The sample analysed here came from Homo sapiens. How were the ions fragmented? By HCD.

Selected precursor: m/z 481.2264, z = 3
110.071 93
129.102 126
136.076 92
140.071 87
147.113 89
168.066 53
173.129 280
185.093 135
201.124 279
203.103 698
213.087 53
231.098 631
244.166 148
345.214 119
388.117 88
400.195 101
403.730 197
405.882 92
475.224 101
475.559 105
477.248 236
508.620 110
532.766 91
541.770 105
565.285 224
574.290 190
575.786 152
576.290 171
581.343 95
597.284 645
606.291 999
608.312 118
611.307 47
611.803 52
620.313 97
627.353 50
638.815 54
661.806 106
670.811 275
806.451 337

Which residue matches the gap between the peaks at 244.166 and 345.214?
The gap comes to 101.048. The residue that fits is threonine (T), residue mass 101.048.

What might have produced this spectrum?
TEEEM[Oxidation]PQVHTPK, 99%

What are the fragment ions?
606.291: y10++
203.103: a2+
597.284: y10-H2O++
231.098: b2+
806.451: y7+
670.811: y11++
477.248: y8++
403.730: y7++
574.290: y10-CH4SO++
244.166: y2+
129.102: y1-H2O+
345.214: y3+
661.806: y11-H2O++
541.770: y9++
475.559: precursor-H2O+++ M+1
475.224: precursor-H2O+++
581.343: y5+
110.071: imm. H
532.766: y9-H2O++
147.113: y1+
638.815: y11-CH4SO++
213.087: b2-H2O+

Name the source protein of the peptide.
DNA replication licensing factor MCM3 (MCM3, P25205), residues 713 to 724.

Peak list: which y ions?
y1, y2, y3, y5, y7, y8, y9, y10 and y11.

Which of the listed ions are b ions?
b2.

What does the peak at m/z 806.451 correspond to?
m/z 806.451, ion y7+, the last 7 residues (PQVHTPK), charge 1+.